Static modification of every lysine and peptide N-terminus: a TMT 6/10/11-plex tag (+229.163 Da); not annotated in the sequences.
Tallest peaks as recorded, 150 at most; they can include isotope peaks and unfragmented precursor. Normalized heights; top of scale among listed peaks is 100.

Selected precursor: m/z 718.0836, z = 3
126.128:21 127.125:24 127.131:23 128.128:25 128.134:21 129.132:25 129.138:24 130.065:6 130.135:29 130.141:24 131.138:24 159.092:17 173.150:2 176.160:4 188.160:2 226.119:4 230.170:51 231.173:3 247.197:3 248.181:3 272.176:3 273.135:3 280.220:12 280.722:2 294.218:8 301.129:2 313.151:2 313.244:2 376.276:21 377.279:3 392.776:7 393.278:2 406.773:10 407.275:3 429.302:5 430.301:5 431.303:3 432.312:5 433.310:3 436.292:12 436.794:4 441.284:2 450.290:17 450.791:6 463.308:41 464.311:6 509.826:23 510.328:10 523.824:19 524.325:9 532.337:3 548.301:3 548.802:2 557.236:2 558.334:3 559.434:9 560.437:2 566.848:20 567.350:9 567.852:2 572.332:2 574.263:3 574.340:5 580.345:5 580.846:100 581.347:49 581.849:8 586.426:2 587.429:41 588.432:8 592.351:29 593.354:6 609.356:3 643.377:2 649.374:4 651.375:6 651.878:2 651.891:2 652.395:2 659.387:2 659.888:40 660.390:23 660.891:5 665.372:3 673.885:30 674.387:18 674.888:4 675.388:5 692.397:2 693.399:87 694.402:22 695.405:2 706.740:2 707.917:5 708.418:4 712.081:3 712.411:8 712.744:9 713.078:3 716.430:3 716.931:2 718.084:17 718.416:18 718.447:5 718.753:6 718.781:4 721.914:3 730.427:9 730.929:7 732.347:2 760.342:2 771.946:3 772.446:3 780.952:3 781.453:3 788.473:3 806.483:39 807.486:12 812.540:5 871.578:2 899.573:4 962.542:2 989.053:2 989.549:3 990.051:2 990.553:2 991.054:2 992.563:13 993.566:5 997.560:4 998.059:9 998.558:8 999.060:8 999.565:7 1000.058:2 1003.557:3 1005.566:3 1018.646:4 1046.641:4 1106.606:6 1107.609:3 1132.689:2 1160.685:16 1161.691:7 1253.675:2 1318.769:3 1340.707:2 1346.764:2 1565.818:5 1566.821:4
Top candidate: KPQSFNWLTESK, 99%
Modifications: only the fixed ones; Molecular formula: C91[13C]12H161N20[15N]3O26; Calculated mass: 2151.2297 Da; Explained intensity: 77%; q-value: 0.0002; Organism: Drosophila melanogaster; Precursor neutral mass: 2151.229 Da
Peaks accounted for: 126.128 is reporter ion, 127.125 is reporter ion, 127.131 is reporter ion, 128.128 is reporter ion, 128.134 is reporter ion, 129.132 is reporter ion, 129.138 is reporter ion, 130.135 is reporter ion, 130.141 is reporter ion, 131.138 is reporter ion, 159.092 is imm W, 226.119 is int. PQ, 230.170 is intact tag, 231.173 is intact tag+i, 273.135 is int. NW-CO, 294.218 is b1^2, 301.129 is int. NW, 313.151 is int. PQS, 376.276 is y1, 377.279 is y1+i, 406.773 is b3^2, 407.275 is b3^2+i, 441.284 is b4-H2O^2, 450.290 is b4^2, 450.791 is b4^2+i, 463.308 is y2, 464.311 is y2+i, 523.824 is b5^2, 524.325 is b5^2+i, 559.434 is a1, 560.437 is a1+i, 572.332 is b6-NH3^2, 574.263 is int. PQSFN, 574.340 is y3-H2O, 580.846 is b6^2, 581.347 is b6^2+i, 581.849 is b6^2+2i, 587.429 is b1, 588.432 is b1+i, 592.351 is y3, 593.354 is y3+i, 665.372 is b7-NH3^2, 673.885 is b7^2, 674.387 is b7^2+i, 674.888 is b7^2+2i, 675.388 is y4-H2O, 693.399 is y4, 694.402 is y4+i, 695.405 is y4+2i, 712.081 is parent-H2O^3, 712.411 is parent-NH3^3, 712.744 is parent-NH3^3+i, 713.078 is parent-NH3^3+2i, 718.084 is parent^3, 718.416 is parent^3+i, 718.753 is parent^3+2i, 721.914 is b8-NH3^2, 730.427 is b8^2, 730.929 is b8^2+i, 760.342 is int. PQSFNW, 771.946 is b9-H2O^2, 772.446 is b9-H2O^2+i, 780.952 is b9^2, 781.453 is b9^2+i, 788.473 is y5-H2O, 806.483 is y5, 807.486 is y5+i, 812.540 is b3, 871.578 is a4, 899.573 is b4, 992.563 is y6, 993.566 is y6+i, 1018.646 is a5, 1046.641 is b5, 1106.606 is y7, 1107.609 is y7+i, 1132.689 is a6, 1160.685 is b6, 1161.691 is b6+i, 1253.675 is y8, 1318.769 is a7, 1340.707 is y9, 1346.764 is b7, 1565.818 is y11, 1566.821 is y11+i

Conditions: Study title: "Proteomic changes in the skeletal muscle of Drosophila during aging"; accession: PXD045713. Species sampled: Drosophila melanogaster. Sample details: run type: fraction series; strain: w1118; material: thorax (skeletal muscle), male; mixed conditions: age 1 week and 8 weeks; fraction: 12. The proteins were cleaved with trypsin. MS2 spectra: HCD, acquired on Orbitrap Fusion.